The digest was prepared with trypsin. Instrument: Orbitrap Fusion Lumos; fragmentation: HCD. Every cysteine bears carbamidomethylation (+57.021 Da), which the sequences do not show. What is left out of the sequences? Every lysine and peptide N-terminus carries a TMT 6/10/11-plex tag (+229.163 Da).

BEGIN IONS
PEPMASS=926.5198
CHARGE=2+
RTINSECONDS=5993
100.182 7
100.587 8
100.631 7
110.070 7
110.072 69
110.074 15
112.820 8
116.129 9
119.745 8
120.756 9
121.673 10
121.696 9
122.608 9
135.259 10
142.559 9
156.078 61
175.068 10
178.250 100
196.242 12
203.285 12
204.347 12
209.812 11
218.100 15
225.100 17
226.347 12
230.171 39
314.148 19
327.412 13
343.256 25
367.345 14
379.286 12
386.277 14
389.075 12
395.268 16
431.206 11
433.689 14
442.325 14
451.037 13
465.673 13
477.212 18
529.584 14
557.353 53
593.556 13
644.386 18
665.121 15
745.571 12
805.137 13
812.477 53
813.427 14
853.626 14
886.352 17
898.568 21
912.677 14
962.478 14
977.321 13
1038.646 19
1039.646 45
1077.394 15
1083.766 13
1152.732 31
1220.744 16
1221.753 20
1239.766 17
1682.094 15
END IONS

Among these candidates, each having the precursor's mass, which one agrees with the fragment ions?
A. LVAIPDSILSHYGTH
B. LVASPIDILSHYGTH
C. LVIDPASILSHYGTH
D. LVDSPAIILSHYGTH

The peptide is LVDSPAIILSHYGTH (D).

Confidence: very strong, 99%
Interpreted peaks: 110.072 (imm H) | 156.078 (y1) | 230.171 (cleaved tag) | 314.148 (y3) | 343.256 (b1) | 395.268 (internal PAII) | 442.325 (b2) | 477.212 (y4) | 557.353 (b3) | 644.386 (b4) | 812.477 (b6) | 1038.646 (b8) | 1220.744 (b10-H2O) | 1221.753 (b10-H2O isotope)